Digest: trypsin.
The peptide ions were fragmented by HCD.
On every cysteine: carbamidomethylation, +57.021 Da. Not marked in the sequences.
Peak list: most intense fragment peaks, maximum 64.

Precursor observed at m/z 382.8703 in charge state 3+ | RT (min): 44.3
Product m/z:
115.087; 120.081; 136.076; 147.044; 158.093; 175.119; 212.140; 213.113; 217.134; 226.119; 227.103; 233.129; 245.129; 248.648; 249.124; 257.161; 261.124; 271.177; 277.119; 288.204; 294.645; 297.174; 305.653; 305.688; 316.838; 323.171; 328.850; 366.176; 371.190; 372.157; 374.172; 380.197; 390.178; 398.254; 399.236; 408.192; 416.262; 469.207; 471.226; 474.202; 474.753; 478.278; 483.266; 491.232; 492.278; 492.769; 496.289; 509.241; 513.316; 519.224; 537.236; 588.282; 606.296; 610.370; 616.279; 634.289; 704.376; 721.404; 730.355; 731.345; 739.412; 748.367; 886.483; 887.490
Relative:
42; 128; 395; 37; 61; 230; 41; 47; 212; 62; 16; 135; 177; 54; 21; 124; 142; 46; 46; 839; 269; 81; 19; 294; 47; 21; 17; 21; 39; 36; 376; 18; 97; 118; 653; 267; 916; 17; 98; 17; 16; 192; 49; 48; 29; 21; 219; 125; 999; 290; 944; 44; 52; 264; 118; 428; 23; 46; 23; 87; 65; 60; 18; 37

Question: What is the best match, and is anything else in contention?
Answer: YPFEPPQIR
Estimated probability: 98%

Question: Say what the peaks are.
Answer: imm F (120.081) | imm Y (136.076) | y1-17 (158.093) | y1 (175.119) | internal PF-28 (217.134) | internal PQ (226.119) | internal EP (227.103) | a2 (233.129) | internal PF (245.129) | y4-17^2 (248.648) | internal FE-28 (249.124) | y4^2 (257.161) | b2 (261.124) | y2-17 (271.177) | internal FE (277.119) | y2 (288.204) | y5-17^2 (297.174) | y5^2 (305.688) | internal PPQ (323.171) | internal PFE (374.172) | a3 (380.197) | b3-18 (390.178) | y3-18 (398.254) | y3-17 (399.236) | b3 (408.192) | y3 (416.262) | internal PFEP (471.226) | y8-18^2 (483.266) | y4-17 (496.289) | a4 (509.241) | y4 (513.316) | b4-18 (519.224) | b4 (537.236) | a5 (606.296) | y5 (610.370) | b5-18 (616.279) | b5 (634.289) | y6-18 (721.404) | b6 (731.345) | y6 (739.412) | y7 (886.483)